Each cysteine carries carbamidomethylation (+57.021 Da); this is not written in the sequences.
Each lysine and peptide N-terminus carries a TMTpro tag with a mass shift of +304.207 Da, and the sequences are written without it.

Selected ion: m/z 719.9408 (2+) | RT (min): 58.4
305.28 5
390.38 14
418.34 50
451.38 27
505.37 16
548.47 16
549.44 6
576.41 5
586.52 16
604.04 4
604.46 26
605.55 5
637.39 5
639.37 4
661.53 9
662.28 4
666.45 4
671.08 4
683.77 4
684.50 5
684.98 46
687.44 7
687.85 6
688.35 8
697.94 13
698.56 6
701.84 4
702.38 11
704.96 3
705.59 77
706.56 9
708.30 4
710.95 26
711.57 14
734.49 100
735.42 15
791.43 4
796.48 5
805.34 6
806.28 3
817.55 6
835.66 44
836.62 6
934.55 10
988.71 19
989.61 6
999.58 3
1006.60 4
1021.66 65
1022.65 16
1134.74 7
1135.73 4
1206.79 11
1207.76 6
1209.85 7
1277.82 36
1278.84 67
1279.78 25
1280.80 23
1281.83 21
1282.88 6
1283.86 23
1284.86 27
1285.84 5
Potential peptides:
* ISVTPGEK [98%]
Modifications: only the fixed ones; Elemental formula: C52[13C]14H113N11[15N]4O19; Theoretical neutral mass: 1437.8688 Da; Explained intensity: 55%; Cleavages seen: 6 of 7; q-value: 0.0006; Precursor neutral mass: 1437.867 Da; Order not fixed by the main ion series: G6-E7
Interpreted peaks: a1+ (390.38); b1+ (418.34); y1+ (451.38); b2+ (505.37); a3+ (576.41); b3-H2O+ (586.52); b3+ (604.46); b3+ isotope (605.55); y3+ (637.39); b4-H2O+ (687.44); b4+ (705.59); b4+ isotope (706.56); precursor-H2O++ (710.95); y4+ (734.49); y4+ isotope (735.42); y5-H2O+ (817.55); y5+ (835.66); y5+ isotope (836.62); y6+ (934.55); b7+ (988.71); b7+ isotope (989.61); y7+ (1021.66); y7+ isotope (1022.65)

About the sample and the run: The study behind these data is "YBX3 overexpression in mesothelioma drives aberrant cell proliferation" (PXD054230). The biological material was derived from Homo sapiens. Experimental condition: material: cultured cells; extract: OOPS interface (RNA-bound proteins); mixed conditions: mesothelioma patient-derived cell lines 7T, 8T, 13T and healthy primary control cells. Protein digestion was performed with trypsin. These are CID spectra acquired on Orbitrap Fusion Lumos. Fragment masses are of low resolution, good to about 0.5 m/z.